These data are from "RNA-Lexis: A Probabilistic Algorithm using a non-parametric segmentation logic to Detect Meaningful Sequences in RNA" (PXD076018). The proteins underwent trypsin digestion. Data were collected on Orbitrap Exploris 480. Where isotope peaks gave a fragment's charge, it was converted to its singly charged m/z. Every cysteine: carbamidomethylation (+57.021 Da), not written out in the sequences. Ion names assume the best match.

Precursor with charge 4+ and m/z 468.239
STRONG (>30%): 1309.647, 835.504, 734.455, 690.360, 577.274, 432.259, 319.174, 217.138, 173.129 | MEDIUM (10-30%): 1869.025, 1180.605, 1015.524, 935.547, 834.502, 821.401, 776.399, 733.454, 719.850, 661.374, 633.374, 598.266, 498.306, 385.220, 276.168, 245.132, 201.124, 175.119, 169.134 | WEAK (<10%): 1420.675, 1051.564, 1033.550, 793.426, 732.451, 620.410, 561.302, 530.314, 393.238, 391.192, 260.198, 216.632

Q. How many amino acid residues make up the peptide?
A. 15 amino acid residues.

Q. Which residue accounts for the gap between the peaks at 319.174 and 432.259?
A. The gap comes to 113.085. The residue that fits is leucine or isoleucine (L/I), residue mass 113.084.

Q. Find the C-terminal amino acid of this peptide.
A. Arginine (R)

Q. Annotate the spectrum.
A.
175.119 y1
319.174 y3
432.259 y4
216.632 y4++
561.302 y5
385.220 b3
498.306 b4
661.374 b5
776.399 b6
1051.564 b8
1180.605 b9
1309.647 b10
719.850 b11++
1033.550 b8-H2O
1420.675 b11-H2O
633.374 a5

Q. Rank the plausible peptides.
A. LRDLYDKFEEELGSR (0.99)

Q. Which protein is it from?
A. Ribonuclease 3 (DROSHA, Q9NRR4), residues 441 to 455.

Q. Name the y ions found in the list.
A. y1, y3, y4 and y5.